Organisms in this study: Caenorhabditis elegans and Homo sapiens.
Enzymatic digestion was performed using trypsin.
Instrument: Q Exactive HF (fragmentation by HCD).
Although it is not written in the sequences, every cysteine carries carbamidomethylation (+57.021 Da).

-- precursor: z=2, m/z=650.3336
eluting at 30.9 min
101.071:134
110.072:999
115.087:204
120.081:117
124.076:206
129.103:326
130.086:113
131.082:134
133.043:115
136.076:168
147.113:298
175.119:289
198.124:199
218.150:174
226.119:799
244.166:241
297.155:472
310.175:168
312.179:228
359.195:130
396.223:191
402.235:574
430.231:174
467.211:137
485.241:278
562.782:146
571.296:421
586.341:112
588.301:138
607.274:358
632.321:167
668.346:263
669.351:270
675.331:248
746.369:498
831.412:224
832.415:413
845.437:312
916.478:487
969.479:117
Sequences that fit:
1. SAPQAVASGEPSAK [secure]
Modifications: none | Calculated mass: 1298.6466 Da | Share of listed intensity explained: 42% | Backbone bonds with an ion: 9 of 13 | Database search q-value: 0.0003 | Protein's organism: Caenorhabditis elegans | Observed mass: 1298.653 Da
Fragment assignments:
101.071:134 = Q immonium
110.072:999 = ?
115.087:204 = ?
120.081:117 = ?
124.076:206 = ?
129.103:326 = y1-H2O
130.086:113 = y1-NH3
131.082:134 = a2
133.043:115 = ?
136.076:168 = ?
147.113:298 = y1
175.119:289 = ?
198.124:199 = ?
218.150:174 = y2
226.119:799 = ?
244.166:241 = ?
297.155:472 = internal APQ
310.175:168 = ?
312.179:228 = ?
359.195:130 = ?
396.223:191 = internal PQAV
402.235:574 = y4
430.231:174 = ?
467.211:137 = ?
485.241:278 = ?
562.782:146 = y12-NH3 2+
571.296:421 = y12 2+
586.341:112 = ?
588.301:138 = y6
607.274:358 = ?
632.321:167 = ?
668.346:263 = ?
669.351:270 = ?
675.331:248 = y7
746.369:498 = y8
831.412:224 = ?
832.415:413 = ?
845.437:312 = y9
916.478:487 = y10
969.479:117 = ?